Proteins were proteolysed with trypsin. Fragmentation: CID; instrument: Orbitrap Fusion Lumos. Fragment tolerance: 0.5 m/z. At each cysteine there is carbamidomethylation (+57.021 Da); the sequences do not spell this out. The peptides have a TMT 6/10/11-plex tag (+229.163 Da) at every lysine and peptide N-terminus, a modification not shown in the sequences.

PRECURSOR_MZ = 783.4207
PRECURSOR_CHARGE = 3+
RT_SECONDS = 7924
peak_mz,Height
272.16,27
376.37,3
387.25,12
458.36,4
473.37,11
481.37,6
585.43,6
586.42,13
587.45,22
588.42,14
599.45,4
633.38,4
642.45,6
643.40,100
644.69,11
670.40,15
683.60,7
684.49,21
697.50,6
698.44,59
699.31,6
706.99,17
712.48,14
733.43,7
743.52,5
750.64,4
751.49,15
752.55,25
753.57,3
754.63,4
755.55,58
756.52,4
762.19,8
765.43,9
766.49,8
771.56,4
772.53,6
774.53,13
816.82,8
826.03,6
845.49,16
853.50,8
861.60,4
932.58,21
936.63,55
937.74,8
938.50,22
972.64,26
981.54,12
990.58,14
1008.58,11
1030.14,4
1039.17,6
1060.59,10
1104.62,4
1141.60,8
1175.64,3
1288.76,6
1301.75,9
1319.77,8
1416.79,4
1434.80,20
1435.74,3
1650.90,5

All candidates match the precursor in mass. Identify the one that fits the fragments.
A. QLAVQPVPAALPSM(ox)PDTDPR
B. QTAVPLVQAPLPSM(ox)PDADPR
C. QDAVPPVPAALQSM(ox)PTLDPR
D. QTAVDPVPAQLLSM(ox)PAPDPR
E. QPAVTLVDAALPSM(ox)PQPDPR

Candidate C.

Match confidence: confident, 99%
Annotation:
mz,ion
272.16,y2+
387.25,y3+
698.44,y6+
845.49,y7+
932.58,y8+
1060.59,y9+
587.45,y10++
706.99,y13++
853.50,y16++
938.50,y18++
473.37,b2+
643.40,b4+
936.63,b7+
1104.62,b9+
1175.64,b10+
1288.76,b11+
1416.79,b12+
752.55,b13++
1650.90,b14+
826.03,b14++
981.54,b17++
1039.17,b18++
743.52,b13-H2O++
972.64,b17-H2O++
1030.14,b18-H2O++
712.48,a5+
699.31,y6+ iso1
937.74,b7+ iso1